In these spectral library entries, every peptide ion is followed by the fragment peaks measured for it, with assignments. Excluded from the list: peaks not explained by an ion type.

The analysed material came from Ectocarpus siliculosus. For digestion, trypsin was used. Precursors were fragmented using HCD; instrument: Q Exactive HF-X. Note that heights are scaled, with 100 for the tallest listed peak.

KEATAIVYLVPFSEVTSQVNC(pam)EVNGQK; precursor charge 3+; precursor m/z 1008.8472
217.133: 13 = internal PF-CO
245.128: 10 = internal PF
332.195: 10 = y3
376.223: 9 = internal IVY
438.746: 7 = b8(2+)
446.238: 21 = y4
461.201: 22 = internal PFSE
545.301: 13 = y5
560.269: 17 = internal PFSEV
614.349: 13 = b6
661.317: 10 = internal PFSEVT
674.344: 9 = y6
713.421: 36 = b7
730.340: 7 = y13-NH3(2+)
848.383: 19 = y7
876.487: 25 = b8
945.405: 8 = y8-NH3
946.409: 9 = y8-NH3 iso1
962.435: 48 = y8
968.948: 12 = y17(2+)
989.572: 42 = b9
1061.503: 38 = y9
1088.635: 100 = b10
1189.559: 17 = y10
1259.564: 10 = y11-NH3
1276.605: 29 = y11
1360.616: 10 = y12-NH3
1377.647: 36 = y12
1476.706: 8 = y13
1936.881: 8 = y17
1937.873: 12 = y17 iso1
P(correct): 90%

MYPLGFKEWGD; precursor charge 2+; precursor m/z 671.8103
102.056: 13 = imm E
104.053: 16 = imm M
120.081: 69 = imm F
134.045: 9 = y1
136.076: 54 = imm Y
143.118: 9 = internal LG-CO
159.091: 15 = imm W
171.113: 9 = internal LG
183.149: 65 = internal PL-CO
191.065: 11 = y2
211.144: 27 = internal PL
267.116: 100 = a2
295.110: 19 = b2
415.231: 7 = internal PLGF
462.234: 12 = internal GFKE
524.759: 53 = y9(2+)
634.280: 12 = y5
838.372: 50 = y7
951.456: 25 = y8
1048.514: 27 = y9
P(correct): 99%